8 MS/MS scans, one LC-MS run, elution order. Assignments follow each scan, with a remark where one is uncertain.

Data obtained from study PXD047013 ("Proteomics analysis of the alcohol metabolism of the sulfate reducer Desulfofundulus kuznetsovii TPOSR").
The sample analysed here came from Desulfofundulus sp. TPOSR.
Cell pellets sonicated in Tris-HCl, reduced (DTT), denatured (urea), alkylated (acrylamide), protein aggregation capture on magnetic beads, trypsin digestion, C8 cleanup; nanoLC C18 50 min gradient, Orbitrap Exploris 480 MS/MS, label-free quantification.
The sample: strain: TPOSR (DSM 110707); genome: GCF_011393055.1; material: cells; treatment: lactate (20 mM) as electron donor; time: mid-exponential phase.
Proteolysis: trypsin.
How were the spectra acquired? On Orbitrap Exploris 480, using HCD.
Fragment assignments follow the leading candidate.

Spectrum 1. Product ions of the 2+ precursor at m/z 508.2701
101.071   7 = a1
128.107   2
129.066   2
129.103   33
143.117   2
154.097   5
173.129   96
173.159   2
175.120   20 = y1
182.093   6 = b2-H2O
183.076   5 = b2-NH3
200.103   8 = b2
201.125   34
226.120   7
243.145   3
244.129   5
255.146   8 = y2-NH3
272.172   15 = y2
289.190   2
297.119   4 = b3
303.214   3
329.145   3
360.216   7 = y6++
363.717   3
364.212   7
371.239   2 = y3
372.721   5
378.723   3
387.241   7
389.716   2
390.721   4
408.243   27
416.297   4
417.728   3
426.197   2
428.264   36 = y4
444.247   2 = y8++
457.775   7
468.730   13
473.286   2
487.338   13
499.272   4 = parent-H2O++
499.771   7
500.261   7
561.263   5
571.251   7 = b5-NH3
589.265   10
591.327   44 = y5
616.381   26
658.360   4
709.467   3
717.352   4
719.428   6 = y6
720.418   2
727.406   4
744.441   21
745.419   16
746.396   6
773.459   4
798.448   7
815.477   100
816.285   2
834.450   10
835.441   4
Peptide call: QAD(-18.01)KYGVPR
Certainty: favoured
Alternatives: none close

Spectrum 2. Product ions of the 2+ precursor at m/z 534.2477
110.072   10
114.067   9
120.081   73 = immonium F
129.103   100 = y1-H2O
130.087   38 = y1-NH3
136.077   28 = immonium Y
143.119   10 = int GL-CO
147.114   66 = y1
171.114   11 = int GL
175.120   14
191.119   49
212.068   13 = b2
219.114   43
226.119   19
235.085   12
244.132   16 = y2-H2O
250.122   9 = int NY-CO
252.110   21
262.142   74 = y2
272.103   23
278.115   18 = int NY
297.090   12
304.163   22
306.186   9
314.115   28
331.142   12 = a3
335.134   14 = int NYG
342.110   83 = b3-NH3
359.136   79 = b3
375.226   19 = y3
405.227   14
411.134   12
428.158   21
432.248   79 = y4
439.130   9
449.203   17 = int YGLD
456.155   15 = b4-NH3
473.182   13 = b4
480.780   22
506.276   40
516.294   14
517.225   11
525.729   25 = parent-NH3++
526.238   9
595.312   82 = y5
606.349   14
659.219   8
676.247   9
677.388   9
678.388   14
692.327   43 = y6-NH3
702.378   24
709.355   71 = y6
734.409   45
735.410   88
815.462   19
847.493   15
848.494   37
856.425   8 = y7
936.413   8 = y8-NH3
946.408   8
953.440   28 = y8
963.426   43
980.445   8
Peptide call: NN(-17.03)FNYGLDK
Certainty: uncertain
Alternatives: N(-17.03)NFNYGLDK [outside chance]
The fragments leave the site open.

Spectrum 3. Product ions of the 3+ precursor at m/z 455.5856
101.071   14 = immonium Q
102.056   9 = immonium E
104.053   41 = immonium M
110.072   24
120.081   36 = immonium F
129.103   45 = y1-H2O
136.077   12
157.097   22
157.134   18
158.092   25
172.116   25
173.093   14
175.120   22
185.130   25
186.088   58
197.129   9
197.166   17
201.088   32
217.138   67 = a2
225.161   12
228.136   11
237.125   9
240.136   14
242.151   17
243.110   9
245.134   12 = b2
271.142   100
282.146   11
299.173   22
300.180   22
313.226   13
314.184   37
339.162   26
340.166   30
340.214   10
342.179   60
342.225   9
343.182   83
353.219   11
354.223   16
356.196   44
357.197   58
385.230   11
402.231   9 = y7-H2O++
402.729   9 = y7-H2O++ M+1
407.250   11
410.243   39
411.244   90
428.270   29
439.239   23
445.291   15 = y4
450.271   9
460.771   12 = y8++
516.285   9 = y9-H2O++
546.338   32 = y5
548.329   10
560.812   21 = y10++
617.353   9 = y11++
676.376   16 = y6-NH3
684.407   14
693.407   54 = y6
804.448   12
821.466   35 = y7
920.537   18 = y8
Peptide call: MLAEVQFTAARK
Certainty: secure
Alternatives: none close
Modifications: none | Specificity: one end was not made by the enzyme

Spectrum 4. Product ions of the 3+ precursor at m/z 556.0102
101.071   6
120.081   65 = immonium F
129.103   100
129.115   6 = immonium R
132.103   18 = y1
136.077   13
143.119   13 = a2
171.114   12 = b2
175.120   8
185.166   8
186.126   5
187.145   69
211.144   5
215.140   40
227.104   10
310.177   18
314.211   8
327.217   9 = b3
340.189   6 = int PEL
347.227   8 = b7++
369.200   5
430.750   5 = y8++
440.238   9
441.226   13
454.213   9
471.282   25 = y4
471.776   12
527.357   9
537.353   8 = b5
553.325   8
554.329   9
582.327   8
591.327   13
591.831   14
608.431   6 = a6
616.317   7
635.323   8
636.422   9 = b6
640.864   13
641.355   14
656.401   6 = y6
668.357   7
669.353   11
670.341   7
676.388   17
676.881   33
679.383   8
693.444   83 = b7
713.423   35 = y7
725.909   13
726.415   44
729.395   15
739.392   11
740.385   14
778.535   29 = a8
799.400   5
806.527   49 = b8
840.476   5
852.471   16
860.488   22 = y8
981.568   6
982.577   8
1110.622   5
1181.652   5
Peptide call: AVRPLVGIFGGKPELL
Certainty: secure
Alternatives: none close
Modifications: none | Specificity: one end was not made by the enzyme

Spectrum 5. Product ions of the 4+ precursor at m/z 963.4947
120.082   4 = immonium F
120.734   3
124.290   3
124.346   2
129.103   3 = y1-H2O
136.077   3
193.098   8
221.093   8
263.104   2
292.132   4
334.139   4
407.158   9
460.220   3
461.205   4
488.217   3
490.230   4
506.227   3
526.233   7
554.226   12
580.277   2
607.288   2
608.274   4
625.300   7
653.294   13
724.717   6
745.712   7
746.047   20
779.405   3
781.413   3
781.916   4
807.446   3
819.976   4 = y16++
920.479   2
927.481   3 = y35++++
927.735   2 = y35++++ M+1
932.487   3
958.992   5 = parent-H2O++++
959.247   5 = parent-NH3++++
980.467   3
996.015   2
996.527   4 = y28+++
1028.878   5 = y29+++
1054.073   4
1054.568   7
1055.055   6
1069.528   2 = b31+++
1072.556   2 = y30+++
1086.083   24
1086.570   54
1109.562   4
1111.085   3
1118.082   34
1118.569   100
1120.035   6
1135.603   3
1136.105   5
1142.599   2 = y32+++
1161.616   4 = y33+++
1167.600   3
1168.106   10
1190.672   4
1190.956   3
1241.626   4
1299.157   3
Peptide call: GSHSGPLMPVSMQQ(+0.98)ATPSRFDGPPRVVALGFQLAEGK
Certainty: outside chance
Alternatives: GSHSGPLMPVSMQQATPSRFDGPPRVVALGFQLAEGK isolated at M+1 [outside chance]; GSHSGPLMPVSMQ(+0.98)QATPSRFDGPPRVVALGFQLAEGK [outside chance]
Deamidation and a 13C precursor both add about 1 Da.

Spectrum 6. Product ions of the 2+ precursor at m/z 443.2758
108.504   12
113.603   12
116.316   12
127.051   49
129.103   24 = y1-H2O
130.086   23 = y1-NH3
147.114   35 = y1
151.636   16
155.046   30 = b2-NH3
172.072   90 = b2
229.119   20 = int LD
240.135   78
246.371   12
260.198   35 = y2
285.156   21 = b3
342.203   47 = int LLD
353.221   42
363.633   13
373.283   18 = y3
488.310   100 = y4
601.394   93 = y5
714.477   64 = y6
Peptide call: GNLLDLLK
Certainty: secure
Alternatives: none close
Modifications: none | Specificity: one end was not made by the enzyme

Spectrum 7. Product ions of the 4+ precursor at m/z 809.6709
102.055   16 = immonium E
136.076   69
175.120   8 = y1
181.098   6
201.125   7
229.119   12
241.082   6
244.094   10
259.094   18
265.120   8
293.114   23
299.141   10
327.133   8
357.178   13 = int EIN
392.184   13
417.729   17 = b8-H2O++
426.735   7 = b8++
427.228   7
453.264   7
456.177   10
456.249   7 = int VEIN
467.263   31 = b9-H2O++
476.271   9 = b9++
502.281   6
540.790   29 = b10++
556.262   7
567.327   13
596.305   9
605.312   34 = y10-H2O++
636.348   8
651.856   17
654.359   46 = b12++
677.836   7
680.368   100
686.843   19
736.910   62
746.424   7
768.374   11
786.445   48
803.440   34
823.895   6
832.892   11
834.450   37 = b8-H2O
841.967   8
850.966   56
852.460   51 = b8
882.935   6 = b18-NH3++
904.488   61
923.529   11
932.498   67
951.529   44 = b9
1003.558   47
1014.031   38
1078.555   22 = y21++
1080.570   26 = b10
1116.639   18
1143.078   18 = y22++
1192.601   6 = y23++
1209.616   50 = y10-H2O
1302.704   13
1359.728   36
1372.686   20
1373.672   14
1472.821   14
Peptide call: IAEGIDRPVEINGTSAASGAVEP(+15.99)PPAM(+15.99)ERLR
Certainty: outside chance
Alternatives: IAEGIDRPVEINGTSAASGAVEPP(+15.99)PAM(+15.99)ERLR [outside chance]; IAEGIDRPVEINGTSAASGAVEPPP(+15.99)AM(+15.99)ERLR [outside chance]
The fragments leave the site open.

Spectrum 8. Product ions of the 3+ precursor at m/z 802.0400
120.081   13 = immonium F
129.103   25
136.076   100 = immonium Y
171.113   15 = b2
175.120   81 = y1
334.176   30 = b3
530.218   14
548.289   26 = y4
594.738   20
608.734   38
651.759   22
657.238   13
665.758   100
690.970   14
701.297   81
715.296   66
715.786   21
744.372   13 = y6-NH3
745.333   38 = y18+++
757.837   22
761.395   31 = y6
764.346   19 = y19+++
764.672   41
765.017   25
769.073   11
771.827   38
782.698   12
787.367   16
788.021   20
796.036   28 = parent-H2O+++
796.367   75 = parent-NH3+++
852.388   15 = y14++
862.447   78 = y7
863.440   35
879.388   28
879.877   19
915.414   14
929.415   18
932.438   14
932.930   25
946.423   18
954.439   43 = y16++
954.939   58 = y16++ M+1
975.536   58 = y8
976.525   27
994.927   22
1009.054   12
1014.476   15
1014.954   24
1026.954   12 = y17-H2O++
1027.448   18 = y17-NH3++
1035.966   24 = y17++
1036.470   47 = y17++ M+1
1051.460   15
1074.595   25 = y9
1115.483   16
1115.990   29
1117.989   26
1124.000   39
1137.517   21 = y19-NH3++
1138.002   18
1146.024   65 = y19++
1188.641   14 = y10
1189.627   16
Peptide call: IGYYGFGQYENVITNVMLER, carrying a calcium ion in place of two protons (+37.947 Da) at an undetermined site
Certainty: probable
Alternatives: none close